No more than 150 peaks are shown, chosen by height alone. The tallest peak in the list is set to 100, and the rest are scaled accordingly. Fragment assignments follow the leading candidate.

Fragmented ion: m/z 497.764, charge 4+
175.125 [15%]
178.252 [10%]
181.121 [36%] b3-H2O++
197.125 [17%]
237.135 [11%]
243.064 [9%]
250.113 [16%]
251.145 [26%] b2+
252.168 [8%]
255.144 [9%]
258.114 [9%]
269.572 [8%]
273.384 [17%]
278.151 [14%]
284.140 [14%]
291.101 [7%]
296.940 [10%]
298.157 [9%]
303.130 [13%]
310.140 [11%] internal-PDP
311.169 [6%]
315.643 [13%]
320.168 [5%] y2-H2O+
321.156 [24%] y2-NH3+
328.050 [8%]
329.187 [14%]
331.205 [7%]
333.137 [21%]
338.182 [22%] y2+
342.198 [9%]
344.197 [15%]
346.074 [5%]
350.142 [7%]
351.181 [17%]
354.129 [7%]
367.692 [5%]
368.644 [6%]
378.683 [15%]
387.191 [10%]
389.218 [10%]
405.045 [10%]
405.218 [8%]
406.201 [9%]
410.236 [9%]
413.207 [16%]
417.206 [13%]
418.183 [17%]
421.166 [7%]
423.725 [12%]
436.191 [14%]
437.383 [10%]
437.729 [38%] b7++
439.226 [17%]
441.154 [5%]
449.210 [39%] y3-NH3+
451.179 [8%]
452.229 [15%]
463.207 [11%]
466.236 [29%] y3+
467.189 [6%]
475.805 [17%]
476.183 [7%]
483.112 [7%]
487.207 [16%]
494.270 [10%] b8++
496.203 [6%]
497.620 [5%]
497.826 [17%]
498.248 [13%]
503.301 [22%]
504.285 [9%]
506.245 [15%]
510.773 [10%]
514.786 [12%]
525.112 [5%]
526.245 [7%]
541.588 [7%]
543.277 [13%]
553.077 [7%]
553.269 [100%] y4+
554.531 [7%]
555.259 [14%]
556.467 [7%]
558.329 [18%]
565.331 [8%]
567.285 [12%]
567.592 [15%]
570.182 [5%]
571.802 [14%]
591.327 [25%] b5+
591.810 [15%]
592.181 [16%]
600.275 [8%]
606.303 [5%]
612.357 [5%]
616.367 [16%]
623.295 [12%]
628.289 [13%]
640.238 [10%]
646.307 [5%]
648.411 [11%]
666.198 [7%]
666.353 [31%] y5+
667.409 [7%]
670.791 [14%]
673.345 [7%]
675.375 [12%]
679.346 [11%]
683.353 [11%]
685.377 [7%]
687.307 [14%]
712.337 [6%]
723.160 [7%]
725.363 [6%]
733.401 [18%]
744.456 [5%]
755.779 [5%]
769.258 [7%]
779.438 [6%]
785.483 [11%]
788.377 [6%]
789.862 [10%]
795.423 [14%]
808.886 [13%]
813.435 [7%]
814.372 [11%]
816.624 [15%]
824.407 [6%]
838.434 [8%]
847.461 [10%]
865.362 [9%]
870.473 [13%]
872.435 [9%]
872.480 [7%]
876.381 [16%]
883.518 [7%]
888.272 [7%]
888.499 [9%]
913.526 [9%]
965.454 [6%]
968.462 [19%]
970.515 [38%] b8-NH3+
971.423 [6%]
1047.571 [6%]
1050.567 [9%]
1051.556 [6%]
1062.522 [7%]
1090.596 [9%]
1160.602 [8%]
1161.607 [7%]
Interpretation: IHKPDPWLSTFLSQYR [0.90]
Modified residues: none
Chemical formula: C94H138N24O24
Calculated monoisotopic mass: 1987.0316 Da
Explained intensity: 24%
Cleavages seen: 8 of 15
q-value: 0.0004

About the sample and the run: The sample originates from Rattus norvegicus. The sample: strain: Sprague-Dawley; material: liver tissue. The sample was digested using trypsin. Mass spectrometer: impact II.